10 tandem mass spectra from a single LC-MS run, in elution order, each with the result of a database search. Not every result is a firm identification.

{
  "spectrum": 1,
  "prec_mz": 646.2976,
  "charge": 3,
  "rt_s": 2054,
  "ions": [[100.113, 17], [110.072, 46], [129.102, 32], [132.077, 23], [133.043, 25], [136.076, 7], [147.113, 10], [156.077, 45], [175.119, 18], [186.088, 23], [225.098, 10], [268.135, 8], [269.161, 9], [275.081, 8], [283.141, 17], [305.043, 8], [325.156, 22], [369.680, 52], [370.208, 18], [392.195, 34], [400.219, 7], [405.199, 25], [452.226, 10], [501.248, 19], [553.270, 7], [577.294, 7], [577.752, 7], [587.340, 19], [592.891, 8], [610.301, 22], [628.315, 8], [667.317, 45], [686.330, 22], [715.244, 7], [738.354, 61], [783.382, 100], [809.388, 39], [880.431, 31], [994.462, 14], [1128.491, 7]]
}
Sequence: HSQVTNAAANC[Carbamidomethyl]PGQMTLH
How sure: 99%
Order not fixed by the main ion series: H1-S2, Q3-V4, G13-Q14
What each peak is: 110.072 is immonium H, 133.043 is immonium C(cam), 156.077 is y1, 186.088 is NA internal, 225.098 is b2, 268.135 is b5-H2O 2+, 269.161 is y2, 275.081 is NC[Carbamidomethyl] internal, 283.141 is PGQ internal, 369.680 is b7 2+, 370.208 is y3, 392.195 is y7 2+, 405.199 is b8 2+, 452.226 is b4, 501.248 is y4, 553.270 is b5, 577.752 is b11 2+, 628.315 is PGQMTL internal, 667.317 is b6, 686.330 is y6, 738.354 is b7, 783.382 is y7, 809.388 is b8, 880.431 is b9, 994.462 is b10, 1128.491 is y10

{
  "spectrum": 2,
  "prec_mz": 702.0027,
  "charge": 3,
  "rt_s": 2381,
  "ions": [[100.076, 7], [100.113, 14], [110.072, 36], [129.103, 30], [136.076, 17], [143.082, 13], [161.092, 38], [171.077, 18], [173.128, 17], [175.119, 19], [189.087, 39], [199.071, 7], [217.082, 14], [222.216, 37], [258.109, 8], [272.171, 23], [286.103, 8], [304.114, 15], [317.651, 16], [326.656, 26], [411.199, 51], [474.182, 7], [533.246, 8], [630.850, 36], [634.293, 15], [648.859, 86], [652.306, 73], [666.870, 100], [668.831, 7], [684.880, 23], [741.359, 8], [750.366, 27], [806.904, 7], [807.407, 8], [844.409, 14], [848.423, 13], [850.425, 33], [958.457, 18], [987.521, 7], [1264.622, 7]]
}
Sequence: TSSESIYSRPGSSIPGSPGHT
How sure: 90%
Order not fixed by the main ion series: T1-S2, S3-E4, S8-I14, P15-S17, P18-T21
What each peak is: 110.072 is immonium H, 136.076 is immonium Y, 161.092 is a2, 171.077 is b2-H2O, 189.087 is b2, 199.071 is SE-H2O internal, 217.082 is SE internal, 258.109 is b3-H2O, 286.103 is SSE-H2O internal, 304.114 is SSE internal, 317.651 is y7-H2O 2+, 326.656 is y7 2+, 411.199 is y4, 474.182 is b5-H2O, 533.246 is PGSPGH internal, 634.293 is y7-H2O, 652.306 is y7, 668.831 is y14 2+, 741.359 is y15-H2O 2+, 750.366 is y15 2+, 806.904 is y16 2+, 807.407 is y16 2+ 13C, 850.425 is y17 2+, 958.457 is y19 2+

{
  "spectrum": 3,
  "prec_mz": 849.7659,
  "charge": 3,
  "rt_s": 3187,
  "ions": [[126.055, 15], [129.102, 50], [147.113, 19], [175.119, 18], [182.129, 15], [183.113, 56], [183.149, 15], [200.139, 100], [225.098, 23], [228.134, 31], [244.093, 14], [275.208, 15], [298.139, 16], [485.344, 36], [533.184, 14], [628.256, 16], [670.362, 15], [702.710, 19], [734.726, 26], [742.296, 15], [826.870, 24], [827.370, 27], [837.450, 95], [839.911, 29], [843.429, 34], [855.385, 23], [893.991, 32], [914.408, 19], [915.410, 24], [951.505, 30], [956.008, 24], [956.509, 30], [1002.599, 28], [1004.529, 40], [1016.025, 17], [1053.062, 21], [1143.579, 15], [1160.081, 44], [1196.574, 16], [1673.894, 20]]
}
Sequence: QVSSNEDLPISMENPYKEPLKK at M+1
How sure: 90%
Order not fixed by the main ion series: Q1-V2, S3-N5, P9-N14, P15-E18, P19-L20
What each peak is: 129.102 is y1-H2O, 147.113 is y1, 200.139 is a2, 228.134 is b2, 244.093 is NE internal, 275.208 is y2, 298.139 is b3-NH3, 485.344 is y4, 628.256 is b6-NH3, 742.296 is b7-H2O, 837.450 is y14 2+, 843.429 is prec-H2O 3+, 855.385 is b8-H2O, 893.991 is y15 2+, 951.505 is y16 2+, 1002.599 is y8, 1016.025 is y17 2+, 1160.081 is y20 2+, 1673.894 is y14

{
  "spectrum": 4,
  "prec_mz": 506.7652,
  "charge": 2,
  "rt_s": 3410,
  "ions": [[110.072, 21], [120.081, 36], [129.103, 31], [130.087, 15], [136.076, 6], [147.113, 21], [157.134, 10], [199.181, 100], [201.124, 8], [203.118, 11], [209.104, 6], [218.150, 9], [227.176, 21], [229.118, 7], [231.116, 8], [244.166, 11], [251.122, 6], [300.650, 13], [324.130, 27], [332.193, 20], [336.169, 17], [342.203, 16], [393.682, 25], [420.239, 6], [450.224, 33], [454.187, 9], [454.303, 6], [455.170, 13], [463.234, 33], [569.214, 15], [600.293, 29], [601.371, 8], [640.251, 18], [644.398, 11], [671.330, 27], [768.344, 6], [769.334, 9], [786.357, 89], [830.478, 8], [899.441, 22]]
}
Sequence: LLDAHMNAK
How sure: 99%
Order not fixed by the main ion series: none
What each peak is: 110.072 is immonium H, 129.103 is y1-H2O, 130.087 is y1-NH3, 147.113 is y1, 199.181 is a2, 201.124 is y2-NH3, 209.104 is AH internal, 218.150 is y2, 227.176 is b2, 229.118 is LD internal, 300.650 is y5 2+, 324.130 is DAH internal, 332.193 is y3, 336.169 is y6 2+, 342.203 is b3, 393.682 is y7 2+, 450.224 is y8 2+, 454.187 is AHMN internal, 455.170 is DAHM internal, 463.234 is y4, 600.293 is y5, 671.330 is y6, 768.344 is y7-H2O, 769.334 is y7-NH3, 786.357 is y7, 899.441 is y8

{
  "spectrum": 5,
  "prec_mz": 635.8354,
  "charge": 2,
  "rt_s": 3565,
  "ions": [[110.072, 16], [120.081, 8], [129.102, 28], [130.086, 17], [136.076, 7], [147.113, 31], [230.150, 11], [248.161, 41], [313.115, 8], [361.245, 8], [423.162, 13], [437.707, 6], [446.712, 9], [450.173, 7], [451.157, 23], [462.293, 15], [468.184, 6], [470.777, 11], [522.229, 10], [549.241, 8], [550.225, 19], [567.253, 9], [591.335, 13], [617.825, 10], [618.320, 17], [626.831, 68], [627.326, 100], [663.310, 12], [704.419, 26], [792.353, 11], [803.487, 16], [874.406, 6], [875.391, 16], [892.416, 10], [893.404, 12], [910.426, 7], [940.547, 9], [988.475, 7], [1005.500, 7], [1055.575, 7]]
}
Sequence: QSDHVIETLTK
How sure: 99%
Order not fixed by the main ion series: Q1-S2
What each peak is: 110.072 is immonium H, 129.102 is y1-H2O, 130.086 is y1-NH3, 147.113 is y1, 230.150 is y2-H2O, 248.161 is y2, 313.115 is b3-H2O, 361.245 is y3, 446.712 is b8-H2O 2+, 450.173 is b4-H2O, 451.157 is b4-NH3, 462.293 is y4, 468.184 is b4, 470.777 is y8 2+, 549.241 is b5-H2O, 550.225 is b5-NH3, 567.253 is b5, 591.335 is y5, 626.831 is prec-H2O 2+, 627.326 is prec-NH3 2+, 663.310 is b6-NH3, 704.419 is y6, 792.353 is b7-NH3, 803.487 is y7, 892.416 is b8-H2O, 893.404 is b8-NH3, 910.426 is b8, 940.547 is y8, 1005.500 is b9-H2O, 1055.575 is y9

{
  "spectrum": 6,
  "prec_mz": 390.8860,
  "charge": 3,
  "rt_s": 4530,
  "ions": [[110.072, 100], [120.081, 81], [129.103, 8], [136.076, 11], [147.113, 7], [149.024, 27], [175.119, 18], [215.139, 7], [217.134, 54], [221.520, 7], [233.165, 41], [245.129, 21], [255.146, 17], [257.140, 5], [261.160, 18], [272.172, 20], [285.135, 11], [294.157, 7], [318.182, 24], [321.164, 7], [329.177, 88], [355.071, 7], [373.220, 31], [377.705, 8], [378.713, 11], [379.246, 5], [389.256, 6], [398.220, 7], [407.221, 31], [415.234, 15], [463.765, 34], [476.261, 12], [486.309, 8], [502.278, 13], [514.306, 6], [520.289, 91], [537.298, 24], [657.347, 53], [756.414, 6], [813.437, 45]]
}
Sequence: PFLGVHFTPR
How sure: 99%
Order not fixed by the main ion series: none
What each peak is: 110.072 is immonium H, 120.081 is immonium F, 175.119 is y1, 217.134 is a2, 233.165 is FL-CO internal, 245.129 is b2, 255.146 is y2-NH3, 257.140 is HF-CO internal, 261.160 is FL internal, 272.172 is y2, 285.135 is HF internal, 294.157 is GVH internal, 318.182 is FLG internal, 329.177 is y5 2+, 373.220 is y3, 378.713 is y6 2+, 398.220 is y7-H2O 2+, 407.221 is y7 2+, 415.234 is b4, 463.765 is y8 2+, 486.309 is a5, 502.278 is y4-H2O, 514.306 is b5, 520.289 is y4, 537.298 is y9 2+, 657.347 is y5, 756.414 is y6, 813.437 is y7

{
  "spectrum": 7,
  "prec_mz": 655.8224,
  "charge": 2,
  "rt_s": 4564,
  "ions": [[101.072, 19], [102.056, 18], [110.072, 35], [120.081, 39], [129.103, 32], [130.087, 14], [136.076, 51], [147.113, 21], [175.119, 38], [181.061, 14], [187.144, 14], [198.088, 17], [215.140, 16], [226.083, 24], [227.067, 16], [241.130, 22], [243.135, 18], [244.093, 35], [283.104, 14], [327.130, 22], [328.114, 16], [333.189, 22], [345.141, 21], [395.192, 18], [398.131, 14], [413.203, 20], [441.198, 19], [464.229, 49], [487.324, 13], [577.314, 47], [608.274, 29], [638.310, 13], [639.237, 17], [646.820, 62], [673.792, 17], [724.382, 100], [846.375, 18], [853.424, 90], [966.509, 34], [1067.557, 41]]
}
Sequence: QDTLEFLMASR
How sure: 99%
Order not fixed by the main ion series: Q1-D2, A9-S10
What each peak is: 101.072 is a1, 102.056 is immonium E, 120.081 is immonium F, 175.119 is y1, 187.144 is TL-CO internal, 215.140 is TL internal, 226.083 is b2-H2O, 227.067 is b2-NH3, 243.135 is LE internal, 244.093 is b2, 327.130 is b3-H2O, 328.114 is b3-NH3, 333.189 is y3, 345.141 is b3, 441.198 is b4-NH3, 464.229 is y4, 577.314 is y5, 646.820 is prec-H2O 2+, 724.382 is y6, 853.424 is y7, 966.509 is y8, 1067.557 is y9

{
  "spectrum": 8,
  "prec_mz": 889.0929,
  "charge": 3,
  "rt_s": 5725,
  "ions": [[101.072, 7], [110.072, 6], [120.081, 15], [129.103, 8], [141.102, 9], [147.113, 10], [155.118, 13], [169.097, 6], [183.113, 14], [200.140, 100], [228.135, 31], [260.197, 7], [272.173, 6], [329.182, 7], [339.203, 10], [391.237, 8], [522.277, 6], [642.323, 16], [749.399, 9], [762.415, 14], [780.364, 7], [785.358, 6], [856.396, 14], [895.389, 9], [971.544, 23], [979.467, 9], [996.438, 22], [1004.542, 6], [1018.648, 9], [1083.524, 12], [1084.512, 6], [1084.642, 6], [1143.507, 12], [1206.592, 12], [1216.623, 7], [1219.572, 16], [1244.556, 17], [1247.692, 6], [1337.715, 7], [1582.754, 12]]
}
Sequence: NITNN[Deamidated]GIHFAPLQTFTDEEMMIK
How sure: 80%
Lower-ranked matches: NITN[Deamidated]NGIHFAPLQTFTDEEMMIK, 15%
What each peak is (top candidate): 101.072 is immonium Q, 110.072 is immonium H, 120.081 is immonium F, 129.103 is y1-H2O, 141.102 is AP-CO internal, 147.113 is y1, 169.097 is AP internal, 200.140 is a2, 228.135 is b2, 260.197 is y2, 329.182 is b3, 339.203 is PLQ internal, 391.237 is y3, 522.277 is y4, 780.364 is y6, 895.389 is y7, 996.438 is y8, 1083.524 is b10, 1143.507 is y9, 1219.572 is y21 2+, 1244.556 is y10, 1582.754 is y13

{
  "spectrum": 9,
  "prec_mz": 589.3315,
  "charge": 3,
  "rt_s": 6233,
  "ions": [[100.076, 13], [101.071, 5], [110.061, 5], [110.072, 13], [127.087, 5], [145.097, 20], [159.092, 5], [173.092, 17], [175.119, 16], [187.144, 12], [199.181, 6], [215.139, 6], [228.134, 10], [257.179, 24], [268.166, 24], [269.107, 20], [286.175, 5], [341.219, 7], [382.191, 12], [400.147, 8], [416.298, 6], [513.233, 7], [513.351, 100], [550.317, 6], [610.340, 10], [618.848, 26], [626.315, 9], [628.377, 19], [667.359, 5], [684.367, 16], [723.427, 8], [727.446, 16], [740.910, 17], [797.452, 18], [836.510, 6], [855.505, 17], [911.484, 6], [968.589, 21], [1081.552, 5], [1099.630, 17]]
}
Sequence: ATLLMHMLQVDPLKR
How sure: 99%
Order not fixed by the main ion series: A1-T2, L13-K14
What each peak is: 101.071 is immonium Q, 110.072 is immonium H, 145.097 is a2, 173.092 is b2, 175.119 is y1, 187.144 is TL-CO internal, 215.139 is TL internal, 228.134 is QV internal, 257.179 is y4 2+, 268.166 is b3-H2O, 269.107 is MH internal, 286.175 is b3, 341.219 is LQV internal, 382.191 is LMH internal, 400.147 is MHM internal, 416.298 is y3, 513.233 is LMHM internal, 513.351 is y4, 550.317 is y9 2+, 610.340 is y10-NH3 2+, 618.848 is y10 2+, 628.377 is y5, 667.359 is b6, 684.367 is y11 2+, 727.446 is y6, 740.910 is y12 2+, 797.452 is y13 2+, 855.505 is y7, 911.484 is b8, 968.589 is y8, 1099.630 is y9

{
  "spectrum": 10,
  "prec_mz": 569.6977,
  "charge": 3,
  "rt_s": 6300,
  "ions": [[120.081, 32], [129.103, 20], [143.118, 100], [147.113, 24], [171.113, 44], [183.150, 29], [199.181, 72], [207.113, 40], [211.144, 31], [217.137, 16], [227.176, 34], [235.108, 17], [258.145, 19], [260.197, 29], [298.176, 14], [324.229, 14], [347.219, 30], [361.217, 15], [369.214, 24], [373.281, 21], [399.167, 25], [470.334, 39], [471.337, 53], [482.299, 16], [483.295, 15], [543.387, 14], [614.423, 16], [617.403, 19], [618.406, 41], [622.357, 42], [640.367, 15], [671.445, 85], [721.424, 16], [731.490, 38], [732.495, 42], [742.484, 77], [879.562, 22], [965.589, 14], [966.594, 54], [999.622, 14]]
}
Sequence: LLPLSALGTVAGAAVLLK
How sure: 99%
Order not fixed by the main ion series: L4-L7, G8-V10, A14-V15
What each peak is: 129.103 is y1-H2O, 147.113 is y1, 199.181 is a2, 227.176 is b2, 258.145 is GTV internal, 260.197 is y2, 298.176 is PLS internal, 324.229 is b3, 369.214 is PLSA internal, 373.281 is y3, 482.299 is PLSAL internal, 543.387 is y5, 614.423 is y6, 671.445 is y7, 742.484 is y8, 999.622 is y11

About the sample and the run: Origin (species): Homo sapiens. Sample conditions: material: kidney tissue; method: LC-MS/MS, Q Exactive HF. Fragmentation was done with HCD.